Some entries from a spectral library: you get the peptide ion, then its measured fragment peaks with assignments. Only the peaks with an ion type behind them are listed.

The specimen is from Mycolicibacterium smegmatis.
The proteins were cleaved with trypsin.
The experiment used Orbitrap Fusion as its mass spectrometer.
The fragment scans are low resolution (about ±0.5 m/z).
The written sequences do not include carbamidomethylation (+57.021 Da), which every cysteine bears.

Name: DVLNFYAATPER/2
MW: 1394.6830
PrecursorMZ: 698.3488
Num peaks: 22
120.2 112 immonium F
136.1 391 immonium Y
157.1 124 y1-H2O
175.2 464 y1
187.1 999 a2
215.1 529 b2
328.2 203 b3
401.3 415 y3
425.3 147 b4-NH3
442.3 163 b4
502.2 342 y4
573.3 488 y5
574.3 131 y5 isotope
589.4 118 b5
644.4 906 y6
807.4 839 y7
808.4 319 y7 isotope
954.5 572 y8
955.5 242 y8 isotope
1068.6 479 y9
1069.6 295 y9 isotope
1181.6 150 y10
Reliability: 99%

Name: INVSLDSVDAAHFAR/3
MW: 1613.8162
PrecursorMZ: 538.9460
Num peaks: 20
157.1 253 y1-H2O
175.1 568 y1
200.1 161 a2
211.1 296 b2-NH3
228.1 846 b2
246.2 155 y2
393.2 187 y3
397.3 127 b4-NH3
444.1 192 y8++
487.3 322 y9++
530.3 462 y4
544.5 597 y10++
601.4 332 y5 or y11++
694.1 999 y13++
729.3 182 b7
787.4 834 y7
788.5 251 y7 isotope
886.4 237 y8
973.4 342 y9
1088.6 308 y10
Reliability: 99%